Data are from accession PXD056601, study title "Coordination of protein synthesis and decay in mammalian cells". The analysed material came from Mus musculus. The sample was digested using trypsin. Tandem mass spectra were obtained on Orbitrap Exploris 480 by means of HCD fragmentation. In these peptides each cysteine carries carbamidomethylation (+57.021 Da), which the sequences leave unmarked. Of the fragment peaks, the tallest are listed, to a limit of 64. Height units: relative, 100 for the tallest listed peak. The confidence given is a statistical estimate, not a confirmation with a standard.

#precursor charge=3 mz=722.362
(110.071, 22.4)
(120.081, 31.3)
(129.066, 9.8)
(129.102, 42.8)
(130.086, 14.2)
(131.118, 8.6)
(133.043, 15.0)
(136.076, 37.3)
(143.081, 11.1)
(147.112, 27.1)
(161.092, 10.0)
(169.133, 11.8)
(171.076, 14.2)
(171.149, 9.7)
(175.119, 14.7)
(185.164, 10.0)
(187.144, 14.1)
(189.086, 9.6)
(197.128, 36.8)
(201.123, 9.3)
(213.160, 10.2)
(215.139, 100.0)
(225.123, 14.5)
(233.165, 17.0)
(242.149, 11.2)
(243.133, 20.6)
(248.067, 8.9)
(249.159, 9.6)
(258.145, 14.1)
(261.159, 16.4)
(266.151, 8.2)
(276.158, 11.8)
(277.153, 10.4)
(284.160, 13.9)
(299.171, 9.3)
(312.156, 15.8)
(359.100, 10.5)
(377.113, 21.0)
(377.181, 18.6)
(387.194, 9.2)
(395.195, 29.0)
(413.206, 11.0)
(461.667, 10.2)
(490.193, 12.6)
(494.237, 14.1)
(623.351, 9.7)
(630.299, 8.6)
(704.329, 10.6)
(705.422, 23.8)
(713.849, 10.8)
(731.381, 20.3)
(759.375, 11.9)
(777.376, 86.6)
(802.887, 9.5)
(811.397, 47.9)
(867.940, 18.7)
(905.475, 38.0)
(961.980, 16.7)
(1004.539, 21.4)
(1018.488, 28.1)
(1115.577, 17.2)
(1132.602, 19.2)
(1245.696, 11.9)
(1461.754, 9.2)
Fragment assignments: y1 = 147.112 | y2 = 276.158 | y6 = 777.376 | y7 = 905.475 | y8 = 1004.539 | y9 = 1132.602 | y10 = 1245.696 | y10(2+) = 623.351 | y12 = 1461.754 | y12(2+) = 731.381 | y13(2+) = 811.397 | y14(2+) = 867.940 | y16(2+) = 961.980 | b2 = 243.133 | b6 = 704.329 | y1-18 = 129.102 | y1-17 = 130.086 | y2-18 = 258.145 | y6-18 = 759.375 | y9-17 = 1115.577 | y13-17(2+) = 802.887 | b2-18 = 225.123 | b3-18 = 312.156 | b4-18 = 413.206 | a2 = 215.139 | ST-28 internal = 161.092 | ST-18 internal = 171.076 | ST internal = 189.086 | LS internal = 201.123 | LQ internal = 242.149 | CS internal = 248.067 | CSE-18 internal = 359.100 | CSE internal = 377.113 | LCSE internal = 490.193 | imm F = 120.081 | imm C(cam) = 133.043
Rank 1: ELSTLCSELQVKPFQEEK (prob. 0.99)
Source protein: Protein regulator of cytokinesis 1 (Prc1, Q99K43) | Protein positions: 75-92 | Organism: Mus musculus | Precursor neutral mass: 2164.064 Da